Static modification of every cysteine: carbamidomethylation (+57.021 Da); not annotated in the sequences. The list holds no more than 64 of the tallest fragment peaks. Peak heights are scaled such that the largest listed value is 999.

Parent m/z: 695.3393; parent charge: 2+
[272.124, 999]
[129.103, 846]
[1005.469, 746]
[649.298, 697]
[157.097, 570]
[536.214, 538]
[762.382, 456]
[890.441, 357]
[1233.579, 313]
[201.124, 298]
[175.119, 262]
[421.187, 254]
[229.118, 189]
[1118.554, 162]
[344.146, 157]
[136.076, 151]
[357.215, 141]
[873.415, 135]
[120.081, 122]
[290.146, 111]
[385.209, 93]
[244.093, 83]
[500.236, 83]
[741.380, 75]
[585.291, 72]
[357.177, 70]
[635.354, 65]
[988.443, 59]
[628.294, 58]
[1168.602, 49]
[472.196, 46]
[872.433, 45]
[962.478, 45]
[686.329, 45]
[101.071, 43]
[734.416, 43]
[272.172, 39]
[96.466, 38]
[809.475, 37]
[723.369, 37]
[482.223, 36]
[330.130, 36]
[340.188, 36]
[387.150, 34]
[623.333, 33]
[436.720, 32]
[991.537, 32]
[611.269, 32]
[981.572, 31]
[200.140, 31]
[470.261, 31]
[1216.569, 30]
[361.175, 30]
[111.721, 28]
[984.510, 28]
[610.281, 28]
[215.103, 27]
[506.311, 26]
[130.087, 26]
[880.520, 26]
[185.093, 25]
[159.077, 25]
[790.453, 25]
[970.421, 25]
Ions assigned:
mz,ion
175.119,y(1) +R
290.146,y(2) +D
421.187,y(3) +M
536.214,y(4) +D
649.298,y(5) +L
762.382,y(6) +L
890.441,y(7) +Q
1005.469,y(8) +D
1118.554,y(9) +L
1233.579,y(10) +D
157.097,b(2) +GV
272.124,b(3) +D
385.209,b(4) +L
500.236,b(5) +D
628.294,b(6) +Q
741.380,b(7) +L
872.433,y(7)-H2O
873.415,y(7)-NH3
436.720,y(7)-H2O++
988.443,y(8)-NH3
482.223,b(5)-H2O
610.281,b(6)-H2O
611.269,b(6)-NH3
723.369,b(7)-H2O
129.103,a(2)
357.215,a(4)
686.329,precursor-H2O++
201.124,int DL-CO
215.103,int VD
229.118,int DL
244.093,int DQ
344.146,int DLD
357.177,int LDQ
470.261,int LDQL
101.071,Imm-Q
Sequence: GVDLDQLLDMDR
Conf.: 0.99
Mods: none; Elemental formula: C57H96N16O22S; Precursor mass error: +2.5 ppm; Protein match: 40S ribosomal protein S15 (WBGene00112572, A0A8R1UIG4); Measured neutral mass: 1388.664 Da; Order not shown by the fragments: G1-V2

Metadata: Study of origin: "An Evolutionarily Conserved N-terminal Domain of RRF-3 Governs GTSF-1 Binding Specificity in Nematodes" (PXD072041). The study covers Caenorhabditis briggsae and Pristionchus pacificus. The sample: material: whole animals (gravid adults); genotype: wild type; treatment: IgG control (rabbit IgG); time: adult; extract: immunoprecipitation. Proteolytic enzyme: trypsin. Measured on Q Exactive Plus (HCD).